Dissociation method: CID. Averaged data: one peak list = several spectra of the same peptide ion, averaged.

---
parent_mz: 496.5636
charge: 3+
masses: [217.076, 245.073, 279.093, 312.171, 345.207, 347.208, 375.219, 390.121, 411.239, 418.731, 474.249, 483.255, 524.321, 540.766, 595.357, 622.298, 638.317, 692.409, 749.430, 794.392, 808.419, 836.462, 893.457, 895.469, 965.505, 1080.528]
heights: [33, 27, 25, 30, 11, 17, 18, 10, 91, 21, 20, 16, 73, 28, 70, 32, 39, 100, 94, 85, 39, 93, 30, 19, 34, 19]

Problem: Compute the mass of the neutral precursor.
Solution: Taking the proton mass 1.00728 off the m/z and then multiplying by 3 gives 1486.669 Da.

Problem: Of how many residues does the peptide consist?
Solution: 13 residues long.

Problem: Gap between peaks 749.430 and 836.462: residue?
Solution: The difference is 87.032, which corresponds to serine (S), residue mass 87.032.

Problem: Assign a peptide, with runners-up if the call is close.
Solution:
1) DEYDESGPAIVHR: 0.99

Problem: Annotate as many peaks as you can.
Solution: {"692.409": "y6", "749.430": "y7", "836.462": "y8", "411.239": "y3", "524.321": "y4", "595.357": "y5", "965.505": "y9", "217.076": "a2", "622.298": "y11^2+", "312.171": "y2", "540.766": "y10^2+", "245.073": "b2", "279.093": "internal-YD", "418.731": "y8^2+", "474.249": "y9-18^2+", "1080.528": "y10", "375.219": "y7^2+", "483.255": "y9^2+", "390.121": "b3-18"}

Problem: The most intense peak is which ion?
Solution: The identity of the m/z 692.409 peak is y6: the last 6 residues (PAIVHR), charge 1+.

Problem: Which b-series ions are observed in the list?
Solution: b2.

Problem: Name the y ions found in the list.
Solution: y2, y3, y4, y5, y6, y7, y8, y9, y10 and y11.

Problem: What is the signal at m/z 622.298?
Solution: Peak at m/z 622.298, assigned y11^2+: the last 11 residues (YDESGPAIVHR), charge 2+.